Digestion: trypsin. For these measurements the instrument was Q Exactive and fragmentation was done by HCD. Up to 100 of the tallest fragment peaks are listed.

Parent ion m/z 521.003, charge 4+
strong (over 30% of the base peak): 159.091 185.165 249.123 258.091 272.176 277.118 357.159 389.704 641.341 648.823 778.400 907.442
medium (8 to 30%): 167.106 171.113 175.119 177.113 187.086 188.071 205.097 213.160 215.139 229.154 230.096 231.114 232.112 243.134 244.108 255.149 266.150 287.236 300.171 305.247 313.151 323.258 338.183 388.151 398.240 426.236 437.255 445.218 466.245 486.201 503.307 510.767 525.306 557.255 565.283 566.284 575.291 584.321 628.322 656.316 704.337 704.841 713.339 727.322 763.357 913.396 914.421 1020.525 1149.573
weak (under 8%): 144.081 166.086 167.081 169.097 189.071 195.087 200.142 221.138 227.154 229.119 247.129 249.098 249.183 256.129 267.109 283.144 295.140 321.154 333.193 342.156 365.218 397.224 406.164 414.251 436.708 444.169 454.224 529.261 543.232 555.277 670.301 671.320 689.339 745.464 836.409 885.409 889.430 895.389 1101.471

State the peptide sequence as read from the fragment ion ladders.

Precursor m/z 521.003, charge 4+, neutral mass 2079.983 Da.

The y series is read from the C-terminus and starts from water plus a proton (19.018):
y1 175.119: +156.101 = R
y2 338.183: +163.064 = Y
y3 437.255: +99.072 = V
y4 584.321: +147.066 = F
y5 641.341: +57.020 = G
y6 778.400: +137.059 = H
y7 907.442: +129.042 = E
y8 1020.525: +113.083 = L/I
y9 1149.573: +129.048 = E
Between the last y ion and the whole peptide (MH+): 931.42 = an unread stretch

The b series goes from the N-terminus, and its starting value is a proton (1.007):
b2 300.171: +299.164 = perhaps L/I + W (order unknown)
b3 397.224: +97.053 = P
b4 557.255: +160.031 = C(+57.02)
b5 656.316: +99.061 = V

Across the two ladders, b 656.316 to the complement of y 1149.573: 276.11 = perhaps E + F (order unknown)

These singly charged ions give only part of the sequence: (299.164 Da)PC(cam)V(276.11 Da)ELEHGFVYR. I and L are not distinguished.

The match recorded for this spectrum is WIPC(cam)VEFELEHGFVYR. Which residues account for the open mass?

Gap 299.164 -> WI (299.163)
Gap 276.11 -> EF (276.111)
Calculated mass 2079.988 Da; observed 2079.983 Da.

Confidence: 99%
Fragment ions:
imm(W): 159.091
y1: 175.119
HG internal: 195.087
GF internal: 205.097
EL-CO internal: 215.139
VE internal: 229.119
PC(cam)-CO internal: 230.096
EL internal: 243.134
EH-H2O internal: 249.098
EF-CO internal: 249.123
PC(cam) internal: 258.091
EH internal: 267.109
a2: 272.176
EF internal: 277.118
b2: 300.171
y2-NH3: 321.154
y2: 338.183
HGF internal: 342.156
PC(cam)V internal: 357.159
EFE-H2O internal: 388.151
y6++: 389.704
b3: 397.224
EFE internal: 406.164
y3: 437.255
y7-H2O++: 445.218
y7++: 454.224
PC(cam)VE internal: 486.201
y8++: 510.767
a4: 529.261
b4: 557.255
y9-H2O++: 566.284
y9++: 575.291
y4: 584.321
y5: 641.341
y10++: 648.823
b5: 656.316
y11-H2O++: 704.337
y11-H2O++ M+1: 704.841
y11++: 713.339
y6: 778.400
y7-H2O: 889.430
y7: 907.442
b7-H2O: 914.421
y8: 1020.525
y9: 1149.573